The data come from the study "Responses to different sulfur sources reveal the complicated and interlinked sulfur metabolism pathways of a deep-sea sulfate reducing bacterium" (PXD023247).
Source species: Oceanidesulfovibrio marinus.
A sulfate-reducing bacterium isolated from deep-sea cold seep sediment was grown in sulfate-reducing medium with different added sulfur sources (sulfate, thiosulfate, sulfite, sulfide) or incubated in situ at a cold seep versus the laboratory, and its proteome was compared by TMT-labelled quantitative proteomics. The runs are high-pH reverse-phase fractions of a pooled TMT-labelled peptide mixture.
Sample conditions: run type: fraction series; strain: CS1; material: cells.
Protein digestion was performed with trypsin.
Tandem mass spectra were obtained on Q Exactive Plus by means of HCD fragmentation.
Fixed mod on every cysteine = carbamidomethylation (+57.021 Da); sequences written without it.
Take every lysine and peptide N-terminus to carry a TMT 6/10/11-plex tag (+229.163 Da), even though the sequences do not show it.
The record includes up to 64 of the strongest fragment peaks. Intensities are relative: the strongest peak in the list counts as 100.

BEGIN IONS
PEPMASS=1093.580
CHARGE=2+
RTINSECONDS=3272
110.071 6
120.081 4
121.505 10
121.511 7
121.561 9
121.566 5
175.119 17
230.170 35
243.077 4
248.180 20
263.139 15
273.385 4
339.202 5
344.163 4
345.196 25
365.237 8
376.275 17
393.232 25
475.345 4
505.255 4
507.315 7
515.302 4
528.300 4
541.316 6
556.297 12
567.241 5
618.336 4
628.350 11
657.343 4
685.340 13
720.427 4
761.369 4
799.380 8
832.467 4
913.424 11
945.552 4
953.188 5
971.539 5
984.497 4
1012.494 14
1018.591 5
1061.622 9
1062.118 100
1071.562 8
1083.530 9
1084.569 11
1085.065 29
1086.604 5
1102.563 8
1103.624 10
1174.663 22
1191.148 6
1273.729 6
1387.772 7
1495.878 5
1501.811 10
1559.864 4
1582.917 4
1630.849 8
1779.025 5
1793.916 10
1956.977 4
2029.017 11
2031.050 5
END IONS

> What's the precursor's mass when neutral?
2185.145 Da, i.e. (m/z − 1.00728) × 2.

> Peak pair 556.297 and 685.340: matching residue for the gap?
With a residue mass of 129.043, glutamate (E) matches the gap of 129.043.

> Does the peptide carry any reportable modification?
No, none.

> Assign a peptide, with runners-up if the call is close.
YYENNVAGTLTLLQAMR (0.99)

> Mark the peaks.
y1 (175.119), y4 (505.255), y5 (618.336), y7 (832.467), y8 (945.552), y10 (1103.624), y11 (1174.663), y12 (1273.729), y13 (1387.772), y14 (1501.811), y15 (1630.849), y16 (1793.916), b1 (393.232), b2 (556.297), b3 (685.340), b4 (799.380), b5 (913.424), b6 (1012.494), b7 (1083.530), y10-NH3 (1086.604), a1 (365.237), a2 (528.300), a3 (657.343), a6 (984.497), precursor-H2O^2+ (1084.569), precursor-NH3^2+ (1085.065), tag ion (230.170)

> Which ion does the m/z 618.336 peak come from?
m/z 618.336 is identified as y5, representing the last 5 residues (LQAMR), charge 1+.